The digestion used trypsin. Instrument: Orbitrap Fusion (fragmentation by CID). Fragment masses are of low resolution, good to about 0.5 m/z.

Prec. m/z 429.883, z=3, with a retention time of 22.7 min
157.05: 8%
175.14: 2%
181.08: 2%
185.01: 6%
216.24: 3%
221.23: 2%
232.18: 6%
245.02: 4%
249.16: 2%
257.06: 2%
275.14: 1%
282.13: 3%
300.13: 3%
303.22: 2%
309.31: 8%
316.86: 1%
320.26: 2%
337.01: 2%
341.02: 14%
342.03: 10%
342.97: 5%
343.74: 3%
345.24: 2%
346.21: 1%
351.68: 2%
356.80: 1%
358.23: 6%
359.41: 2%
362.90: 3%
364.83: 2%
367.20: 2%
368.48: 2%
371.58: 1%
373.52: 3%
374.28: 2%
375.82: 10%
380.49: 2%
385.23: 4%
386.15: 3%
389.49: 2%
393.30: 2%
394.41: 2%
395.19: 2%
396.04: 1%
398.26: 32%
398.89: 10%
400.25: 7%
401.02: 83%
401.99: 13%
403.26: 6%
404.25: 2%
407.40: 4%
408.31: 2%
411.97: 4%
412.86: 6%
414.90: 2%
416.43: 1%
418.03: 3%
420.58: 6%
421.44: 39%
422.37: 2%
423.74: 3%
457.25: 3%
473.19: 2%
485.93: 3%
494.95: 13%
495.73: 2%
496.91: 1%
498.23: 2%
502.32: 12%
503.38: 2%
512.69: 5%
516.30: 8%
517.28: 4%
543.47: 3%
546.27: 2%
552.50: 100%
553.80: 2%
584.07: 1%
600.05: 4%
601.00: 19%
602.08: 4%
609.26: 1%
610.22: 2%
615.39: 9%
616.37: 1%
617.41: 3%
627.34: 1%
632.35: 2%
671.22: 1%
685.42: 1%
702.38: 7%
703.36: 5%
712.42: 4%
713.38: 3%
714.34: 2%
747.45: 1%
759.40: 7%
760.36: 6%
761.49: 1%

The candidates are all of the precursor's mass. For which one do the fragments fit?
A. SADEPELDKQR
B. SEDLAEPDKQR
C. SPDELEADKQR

(C)
Count the b and y ions that match: 7 for A, 7 for B and 13 for C.

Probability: 99%
Peak assignments: 617.41 y5+, 494.95 y8++ +ELE, 552.50 y9++ +D, 601.00 y10++ +P, 401.02 y10+++, 185.01 b2+ +SP, 300.13 b3+ +D, 421.44 y7-H2O++